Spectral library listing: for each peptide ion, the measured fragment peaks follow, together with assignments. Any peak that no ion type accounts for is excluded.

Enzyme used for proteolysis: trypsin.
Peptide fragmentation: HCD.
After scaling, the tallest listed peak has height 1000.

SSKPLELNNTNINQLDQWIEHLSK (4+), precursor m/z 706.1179
129.101 Th, 578 "y1-H2O"; 147.112 Th, 136 "y1"; 159.090 Th, 262 "immonium W"; 183.148 Th, 166 "PL-CO internal"; 200.138 Th, 153 "LN-CO internal"; 201.123 Th, 222 "LS internal"
211.143 Th, 131 "PL internal"; 216.096 Th, 189 "NT internal"; 216.136 Th, 165 "y2-H2O"; 228.133 Th, 147 "LN internal"; 229.119 Th, 193 "LD internal"; 234.145 Th, 317 "y2"
243.109 Th, 226 "NQ internal"; 321.674 Th, 130 "b6++"; 340.182 Th, 299 "PLE internal"; 347.229 Th, 192 "y3"; 453.270 Th, 136 "PLEL internal"; 484.281 Th, 331 "y4"
512.263 Th, 156 "y8-NH3++"; 578.292 Th, 156 "y9++"; 591.287 Th, 124 "b11-NH3++"; 613.331 Th, 510 "y5"; 624.336 Th, 249 "b6-H2O"; 634.832 Th, 195 "y10++"
642.351 Th, 1000 "b6"; 690.358 Th, 235 "y11-NH3++"; 726.411 Th, 434 "y6"; 737.401 Th, 130 "b7-H2O"; 738.392 Th, 153 "b7-NH3"; 747.366 Th, 239 "y12-NH3++"
755.426 Th, 326 "b7"; 755.892 Th, 474 "y12++"; 756.400 Th, 558 "y12++ 13C"; 812.422 Th, 349 "y13++"; 869.460 Th, 562 "b8"; 912.481 Th, 555 "y7"
919.953 Th, 225 "y15++"; 968.493 Th, 190 "y16-NH3++"; 976.990 Th, 196 "y16++"; 983.505 Th, 175 "b9"; 1023.521 Th, 228 "y8-NH3"; 1025.508 Th, 168 "y17-NH3++"
1040.546 Th, 234 "y8"; 1155.576 Th, 555 "y9"; 1268.655 Th, 326 "y10"; 1510.736 Th, 186 "y12"
Conf.: 99%

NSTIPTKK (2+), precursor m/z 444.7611
86.095 Th, 182 "immonium L/I"; 87.054 Th, 81 "a1"; 129.102 Th, 196 "y1-H2O"; 130.085 Th, 70 "y1-NH3"; 147.112 Th, 162 "y1"; 174.087 Th, 268 "a2"
202.081 Th, 259 "b2"; 275.206 Th, 95 "y2"; 285.121 Th, 189 "b3-H2O"; 436.241 Th, 78 "precursor-NH3++"; 455.302 Th, 125 "y4-H2O"; 473.309 Th, 1000 "y4"
586.388 Th, 171 "y5"; 687.435 Th, 275 "y6"; 774.469 Th, 137 "y7"
Conf.: 99%